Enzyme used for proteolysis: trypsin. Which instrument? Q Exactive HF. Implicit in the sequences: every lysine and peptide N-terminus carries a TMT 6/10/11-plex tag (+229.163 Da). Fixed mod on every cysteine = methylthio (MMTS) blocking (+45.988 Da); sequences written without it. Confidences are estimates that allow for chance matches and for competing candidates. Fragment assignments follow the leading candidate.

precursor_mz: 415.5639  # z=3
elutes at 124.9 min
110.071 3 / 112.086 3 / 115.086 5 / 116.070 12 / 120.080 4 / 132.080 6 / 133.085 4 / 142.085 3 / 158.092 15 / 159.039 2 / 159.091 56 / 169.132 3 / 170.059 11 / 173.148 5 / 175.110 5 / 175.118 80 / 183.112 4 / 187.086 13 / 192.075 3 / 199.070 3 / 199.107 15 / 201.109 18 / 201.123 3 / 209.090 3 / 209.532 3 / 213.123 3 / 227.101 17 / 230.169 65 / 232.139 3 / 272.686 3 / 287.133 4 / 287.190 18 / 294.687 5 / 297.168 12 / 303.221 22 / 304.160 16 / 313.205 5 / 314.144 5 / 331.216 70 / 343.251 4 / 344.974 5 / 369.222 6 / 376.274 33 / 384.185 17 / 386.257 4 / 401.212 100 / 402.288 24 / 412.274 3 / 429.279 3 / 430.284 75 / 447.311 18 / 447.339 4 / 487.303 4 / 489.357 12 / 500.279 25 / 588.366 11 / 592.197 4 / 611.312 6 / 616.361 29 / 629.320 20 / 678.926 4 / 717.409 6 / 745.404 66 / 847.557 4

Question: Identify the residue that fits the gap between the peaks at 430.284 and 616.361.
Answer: Between the peaks lies a gap of 186.077, matching tryptophan (W), for which the residue mass is 186.079.

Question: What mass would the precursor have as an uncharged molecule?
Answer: 1243.670 Da [(m/z − 1.00728) × 3].

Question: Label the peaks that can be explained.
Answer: [(175.118, "y1 +R"), (304.160, "y2 +E"), (401.212, "y3 +P"), (201.109, "y3 2+"), (500.279, "y4 +V"), (629.320, "y5 +E"), (331.216, "b1 +T"), (430.284, "b2 +V"), (616.361, "b3 +W"), (745.404, "b4 +E"), (158.092, "y1-NH3"), (287.133, "y2-NH3"), (384.185, "y3-NH3"), (611.312, "y5-H2O"), (412.274, "b2-H2O"), (303.221, "a1"), (402.288, "a2"), (588.366, "a3"), (717.409, "a4"), (199.107, "internal PE-CO"), (209.090, "internal PE-H2O"), (227.101, "internal PE"), (112.086, "imm(R-NH3)"), (159.091, "imm(W)"), (230.169, "cleaved tag")]

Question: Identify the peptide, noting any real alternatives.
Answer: TVWEVPER [almost certain, 99%]

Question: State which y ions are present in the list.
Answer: y1, y2, y3, y4 and y5.